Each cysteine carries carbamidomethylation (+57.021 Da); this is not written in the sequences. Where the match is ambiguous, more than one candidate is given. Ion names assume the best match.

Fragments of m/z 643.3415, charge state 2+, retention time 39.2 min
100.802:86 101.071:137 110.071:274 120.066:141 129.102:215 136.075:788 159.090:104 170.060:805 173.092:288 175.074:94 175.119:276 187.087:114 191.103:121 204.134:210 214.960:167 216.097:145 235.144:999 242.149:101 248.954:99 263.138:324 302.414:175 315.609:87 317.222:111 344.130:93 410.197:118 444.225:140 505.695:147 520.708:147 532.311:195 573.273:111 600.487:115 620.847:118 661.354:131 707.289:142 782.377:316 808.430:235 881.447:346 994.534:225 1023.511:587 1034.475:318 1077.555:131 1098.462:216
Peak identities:
120.066 y1 +T
191.103 y2 +A
242.149 b2 +LQ
782.377 b7
881.447 b8 +V
994.534 b9 +L
173.092 y2-H2O
1077.555 b10-H2O
101.071 Imm-Q
Putative peptide: LQDRGPDVLTAT
Probability correct: 99%
Runners-up: none
Mods: none; Share of listed intensity explained: 19%; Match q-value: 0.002; Species: Homo sapiens; Peptide ends: one end was not made by the enzyme; Order taken from the database: L1-Q2, D3-D7

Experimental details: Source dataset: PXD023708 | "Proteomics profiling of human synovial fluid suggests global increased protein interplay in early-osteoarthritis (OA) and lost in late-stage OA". Species sampled: Homo sapiens. The study profiles the synovial fluid proteome of patients with late-stage knee osteoarthritis (arthroplasty), early knee osteoarthritis (arthroscopy for degenerative meniscal tear) and deceased controls without knee osteoarthritis. It examines differential expression and protein co-expression across the groups. Samples were measured mainly by data-independent acquisition, with some data-dependent runs. Sample conditions: material: synovial fluid; clinical group: knee osteoarthritis. Proteolysis was carried out with trypsin. Tandem mass spectra were obtained on Q Exactive HF-X by means of HCD fragmentation.